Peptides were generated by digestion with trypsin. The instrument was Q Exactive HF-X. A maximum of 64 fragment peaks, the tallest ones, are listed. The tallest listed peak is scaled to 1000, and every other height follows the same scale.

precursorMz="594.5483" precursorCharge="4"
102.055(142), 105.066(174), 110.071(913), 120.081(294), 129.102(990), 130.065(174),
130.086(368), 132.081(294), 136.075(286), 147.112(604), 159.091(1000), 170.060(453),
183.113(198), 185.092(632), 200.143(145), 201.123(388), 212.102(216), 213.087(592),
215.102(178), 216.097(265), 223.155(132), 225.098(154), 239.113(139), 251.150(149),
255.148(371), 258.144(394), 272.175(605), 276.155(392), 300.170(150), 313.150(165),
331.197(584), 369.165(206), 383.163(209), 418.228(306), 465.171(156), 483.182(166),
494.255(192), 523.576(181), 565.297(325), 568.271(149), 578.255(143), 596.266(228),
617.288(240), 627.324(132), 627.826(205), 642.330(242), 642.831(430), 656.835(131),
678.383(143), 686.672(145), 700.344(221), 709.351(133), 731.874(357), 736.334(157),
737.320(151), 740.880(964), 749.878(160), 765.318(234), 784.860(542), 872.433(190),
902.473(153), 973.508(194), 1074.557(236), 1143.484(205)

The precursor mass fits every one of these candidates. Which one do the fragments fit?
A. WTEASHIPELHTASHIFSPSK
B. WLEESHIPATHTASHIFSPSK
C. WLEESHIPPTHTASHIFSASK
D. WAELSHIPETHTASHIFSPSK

Answer: B

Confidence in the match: 99%
Annotation: 102.055 is E immonium, 110.071 is H immonium, 120.081 is F immonium, 129.102 is y1-H2O, 130.086 is y1-NH3, 147.112 is y1, 159.091 is W immonium, 272.175 is a2, 300.170 is b2, 331.197 is y3, 418.228 is y4, 483.182 is internal-EESH, 494.255 is y14^3+, 565.297 is y5, 656.835 is y12^2+, 678.383 is y6, 731.874 is y14-H2O^2+, 740.880 is y14^2+, 902.473 is y8, 973.508 is y9, 1074.557 is y10